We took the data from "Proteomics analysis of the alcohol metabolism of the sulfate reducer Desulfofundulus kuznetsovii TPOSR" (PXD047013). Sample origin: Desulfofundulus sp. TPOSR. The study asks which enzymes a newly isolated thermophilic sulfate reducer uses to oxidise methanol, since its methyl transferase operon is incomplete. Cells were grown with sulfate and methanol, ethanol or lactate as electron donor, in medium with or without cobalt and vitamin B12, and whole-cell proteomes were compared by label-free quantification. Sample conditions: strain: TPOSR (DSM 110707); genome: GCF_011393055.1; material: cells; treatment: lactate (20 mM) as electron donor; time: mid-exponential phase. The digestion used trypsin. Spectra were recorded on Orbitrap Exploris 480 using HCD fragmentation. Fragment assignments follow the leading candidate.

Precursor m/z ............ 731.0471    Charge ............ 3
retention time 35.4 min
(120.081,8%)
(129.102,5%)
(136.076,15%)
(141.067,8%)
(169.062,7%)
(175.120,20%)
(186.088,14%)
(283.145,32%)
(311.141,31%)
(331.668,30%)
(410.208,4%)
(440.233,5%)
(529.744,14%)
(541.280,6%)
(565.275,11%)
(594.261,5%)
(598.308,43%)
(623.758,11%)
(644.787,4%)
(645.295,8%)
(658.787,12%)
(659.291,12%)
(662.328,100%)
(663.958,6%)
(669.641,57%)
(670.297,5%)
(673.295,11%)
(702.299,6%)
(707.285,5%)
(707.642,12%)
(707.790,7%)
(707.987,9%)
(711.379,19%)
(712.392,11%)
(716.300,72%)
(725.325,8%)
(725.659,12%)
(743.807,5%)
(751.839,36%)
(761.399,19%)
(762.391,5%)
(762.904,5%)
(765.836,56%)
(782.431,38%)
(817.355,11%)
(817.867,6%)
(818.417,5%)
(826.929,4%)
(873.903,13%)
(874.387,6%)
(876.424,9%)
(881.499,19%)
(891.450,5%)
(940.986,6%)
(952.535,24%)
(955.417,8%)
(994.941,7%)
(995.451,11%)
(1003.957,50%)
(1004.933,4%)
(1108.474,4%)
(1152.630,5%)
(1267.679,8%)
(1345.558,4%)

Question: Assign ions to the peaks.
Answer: 598.31 y6+, 782.43 y8+, 283.15 a2+, 311.14 b2+, 952.54 y10+, 175.12 y1+, 881.50 y9+, 711.38 y7+, 136.08 imm. Y, 712.39 y15++, 1267.68 y13+, 120.08 imm. F, 940.99 y19++, 541.28 y5+, 891.45 y18++, 762.90 y16++, 818.42 y17-NH3++, 1152.63 y12+, 440.23 y4+, 1108.47 b10-H2O+, 410.21 b3+, 826.93 y17++

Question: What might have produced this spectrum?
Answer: YFVEQTGVDSLAVAIGTAHGR
Match confidence: firm

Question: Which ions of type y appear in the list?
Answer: y1, y4, y5, y6, y7, y8, y9, y10, y12, y13, y15, y16, y17, y18 and y19.

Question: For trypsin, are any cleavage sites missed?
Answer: None were missed.

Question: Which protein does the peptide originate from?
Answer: Class II fructose-1,6-bisphosphate aldolase (GFC01_12695, A0A6N7IVE2, Desulfofundulus thermobenzoicus), residues 162 to 182; it is shared, with other genes numbering 1.